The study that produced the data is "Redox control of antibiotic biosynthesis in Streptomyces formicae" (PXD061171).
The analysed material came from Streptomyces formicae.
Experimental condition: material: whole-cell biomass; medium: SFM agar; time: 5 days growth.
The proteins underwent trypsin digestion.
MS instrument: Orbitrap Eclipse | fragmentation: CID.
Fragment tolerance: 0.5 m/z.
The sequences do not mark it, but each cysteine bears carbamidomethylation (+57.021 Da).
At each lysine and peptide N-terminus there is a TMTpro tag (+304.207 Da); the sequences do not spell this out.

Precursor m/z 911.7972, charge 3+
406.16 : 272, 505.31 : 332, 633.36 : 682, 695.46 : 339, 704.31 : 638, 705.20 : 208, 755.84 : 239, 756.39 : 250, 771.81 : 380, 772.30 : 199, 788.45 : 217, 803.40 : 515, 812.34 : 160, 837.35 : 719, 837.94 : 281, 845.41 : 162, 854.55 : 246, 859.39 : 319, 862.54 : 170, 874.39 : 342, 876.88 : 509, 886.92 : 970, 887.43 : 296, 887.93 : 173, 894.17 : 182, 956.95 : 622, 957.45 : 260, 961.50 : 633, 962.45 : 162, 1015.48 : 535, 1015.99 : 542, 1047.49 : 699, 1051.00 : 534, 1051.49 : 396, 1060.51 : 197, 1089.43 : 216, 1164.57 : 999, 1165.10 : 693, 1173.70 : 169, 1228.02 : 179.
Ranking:
1) TDQVNGQPEESALVSAVAQVCAR - 0.99
Modifications: only the fixed ones; Error: -1.0 ppm; Intensity explained: 64%; Cleavages seen: 11 of 22; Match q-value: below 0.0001; Protein: Malonyl CoA-acyl carrier protein transacylase (KY5_7337, A0A291QLM9); Position in protein: 4092-4114; Protein's organism: Streptomyces formicae; Residues the ladder does not order: T1-N5, G6-Q7, P8-A12, C21-R23
Fragment ions:
* 406.16 = y3
* 505.31 = y4
* 633.36 = y5
* 704.31 = y6
* 705.20 = y6 13C
* 771.81 = b12-H2O^2+
* 803.40 = y7
* 837.35 = b13^2+
* 845.41 = b5-NH3
* 862.54 = b5
* 874.39 = y8
* 886.92 = b14^2+
* 956.95 = b16-H2O^2+
* 961.50 = y9
* 962.45 = y9 13C
* 1015.99 = b17^2+
* 1047.49 = b7
* 1051.00 = b18^2+
* 1060.51 = y10
* 1164.57 = y22^2+ or b20^2+
* 1173.70 = y11